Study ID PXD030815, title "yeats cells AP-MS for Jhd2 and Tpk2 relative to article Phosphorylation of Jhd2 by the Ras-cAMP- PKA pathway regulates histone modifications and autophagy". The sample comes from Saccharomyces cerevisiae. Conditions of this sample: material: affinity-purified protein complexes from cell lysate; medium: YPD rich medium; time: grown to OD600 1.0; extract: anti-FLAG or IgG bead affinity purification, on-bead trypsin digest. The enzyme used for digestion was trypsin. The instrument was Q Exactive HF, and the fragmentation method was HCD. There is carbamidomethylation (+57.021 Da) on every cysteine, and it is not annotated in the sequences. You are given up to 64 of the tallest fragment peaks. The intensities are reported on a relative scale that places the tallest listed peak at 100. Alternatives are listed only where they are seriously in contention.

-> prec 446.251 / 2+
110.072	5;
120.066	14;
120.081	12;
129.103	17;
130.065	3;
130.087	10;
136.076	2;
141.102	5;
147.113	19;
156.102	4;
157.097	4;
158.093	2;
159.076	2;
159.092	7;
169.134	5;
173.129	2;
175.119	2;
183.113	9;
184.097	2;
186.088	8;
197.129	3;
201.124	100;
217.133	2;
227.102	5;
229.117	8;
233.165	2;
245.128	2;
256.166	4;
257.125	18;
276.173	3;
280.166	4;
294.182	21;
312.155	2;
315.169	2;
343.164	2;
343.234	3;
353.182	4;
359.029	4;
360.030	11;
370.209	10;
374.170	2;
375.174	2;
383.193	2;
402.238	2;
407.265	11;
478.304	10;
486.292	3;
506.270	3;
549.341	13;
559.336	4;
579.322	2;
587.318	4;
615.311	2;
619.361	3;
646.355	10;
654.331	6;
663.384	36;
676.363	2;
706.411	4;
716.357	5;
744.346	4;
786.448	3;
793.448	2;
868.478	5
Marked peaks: {"y1 +K": 147.113, "y2 +F": 294.182, "y3 +L": 407.265, "y4 +A": 478.304, "y5 +A": 549.341, "y6 +N": 663.384, "b2 +DL": 229.117, "b3 +N": 343.164, "y1-H2O": 129.103, "y1-NH3": 130.087, "y2-H2O": 276.173, "y6-NH3": 646.355, "a2": 201.124, "a3": 315.169, "int NA-CO": 158.093, "int NA": 186.088, "int AAL": 256.166, "int NAA": 257.125, "int LNAA": 370.209, "imm. F": 120.081}
Top candidate: DLNAALFK
Reliability: 99%
Mods: none
Chemical formula: C41H66N10O12
Monoisotopic mass: 890.4862 Da
Cleavages seen: 6 of 7
Precursor neutral mass: 890.487 Da
Peptide ends: one end was not made by the enzyme